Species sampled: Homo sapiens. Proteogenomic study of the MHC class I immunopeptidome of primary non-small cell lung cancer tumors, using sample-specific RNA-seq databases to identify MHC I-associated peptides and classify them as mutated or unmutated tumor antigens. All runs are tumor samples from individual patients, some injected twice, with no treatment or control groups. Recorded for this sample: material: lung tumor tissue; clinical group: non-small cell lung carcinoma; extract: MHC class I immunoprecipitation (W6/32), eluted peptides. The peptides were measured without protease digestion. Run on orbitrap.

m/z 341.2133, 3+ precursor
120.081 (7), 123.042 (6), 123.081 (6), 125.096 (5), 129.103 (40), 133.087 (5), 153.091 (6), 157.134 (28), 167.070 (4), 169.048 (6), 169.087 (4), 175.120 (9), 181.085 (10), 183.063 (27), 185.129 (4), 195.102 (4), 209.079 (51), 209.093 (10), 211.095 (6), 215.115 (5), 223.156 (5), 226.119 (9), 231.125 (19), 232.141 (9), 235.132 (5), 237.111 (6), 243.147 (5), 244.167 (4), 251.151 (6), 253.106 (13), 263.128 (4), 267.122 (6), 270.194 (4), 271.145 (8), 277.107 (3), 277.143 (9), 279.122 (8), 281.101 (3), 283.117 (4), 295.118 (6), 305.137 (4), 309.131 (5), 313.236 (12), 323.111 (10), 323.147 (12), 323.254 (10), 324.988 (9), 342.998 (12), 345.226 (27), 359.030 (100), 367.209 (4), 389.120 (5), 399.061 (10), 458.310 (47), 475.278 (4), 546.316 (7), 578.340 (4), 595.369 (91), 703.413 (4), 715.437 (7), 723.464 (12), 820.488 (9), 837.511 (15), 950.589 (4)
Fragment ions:
* 175.120 = y1
* 232.141 = y2
* 345.226 = y3
* 458.310 = y4
* 595.369 = y5
* 723.464 = y6
* 837.511 = y7
* 950.589 = y8
* 185.129 = b2
* 215.115 = y2-NH3
* 578.340 = y5-NH3
* 820.488 = y7-NH3
* 546.316 = b5-H2O
* 157.134 = a2
Candidate sequences:
1. ALNKHLLGR, almost certain
Modified residues: none; Calculated monoisotopic mass: 1020.6192 Da; Precursor mass error: -1.1 ppm; Matched intensity: 34%; Cleavages seen: 8 of 8; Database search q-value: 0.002; Taxon: Homo sapiens; Residues whose order the peaks leave open: none